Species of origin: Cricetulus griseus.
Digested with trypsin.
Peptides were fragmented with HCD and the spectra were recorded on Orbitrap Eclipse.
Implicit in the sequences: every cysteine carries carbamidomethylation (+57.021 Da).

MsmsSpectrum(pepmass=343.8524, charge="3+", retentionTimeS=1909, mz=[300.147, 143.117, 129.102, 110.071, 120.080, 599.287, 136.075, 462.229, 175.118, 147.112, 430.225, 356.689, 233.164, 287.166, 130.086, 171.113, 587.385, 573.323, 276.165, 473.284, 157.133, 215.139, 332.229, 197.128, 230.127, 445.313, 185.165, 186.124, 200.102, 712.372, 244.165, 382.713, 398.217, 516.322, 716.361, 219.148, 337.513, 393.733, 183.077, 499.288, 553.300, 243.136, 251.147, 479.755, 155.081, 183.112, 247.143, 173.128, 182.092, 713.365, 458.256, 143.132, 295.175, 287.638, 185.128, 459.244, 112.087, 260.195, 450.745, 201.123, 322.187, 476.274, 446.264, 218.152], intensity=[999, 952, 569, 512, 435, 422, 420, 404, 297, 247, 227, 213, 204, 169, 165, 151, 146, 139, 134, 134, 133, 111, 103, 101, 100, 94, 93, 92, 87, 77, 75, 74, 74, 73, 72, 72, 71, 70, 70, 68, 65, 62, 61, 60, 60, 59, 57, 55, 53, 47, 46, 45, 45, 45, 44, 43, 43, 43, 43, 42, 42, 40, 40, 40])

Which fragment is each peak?
110.07 (imm H); 112.09 (imm R-NH3); 120.08 (imm F); 143.12 (a2); 171.11 (b2); 175.12 (y1); 219.15 (int(VF-CO)); 247.14 (int(VF)); 251.15 (int(LH)); 276.17 (y2); 300.15 (y5++); 356.69 (y6++); 398.22 (int(FLH)); 430.23 (y7++); 462.23 (y4); 479.76 (y8++); 599.29 (y5); 712.37 (y6)

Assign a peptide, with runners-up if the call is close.
AVFLHGETR (prob. 99%)

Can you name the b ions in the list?
b2.

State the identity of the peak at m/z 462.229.
m/z 462.229, ion y4, the last 4 residues (GETR), charge 1+.

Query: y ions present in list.
y1, y2, y4, y5, y6, y7 and y8.

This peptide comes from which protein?
Ribonuclease P protein subunit p30 (Rpp30, G3H3V1), residues 227 to 235; number of other genes with the same peptide: 1.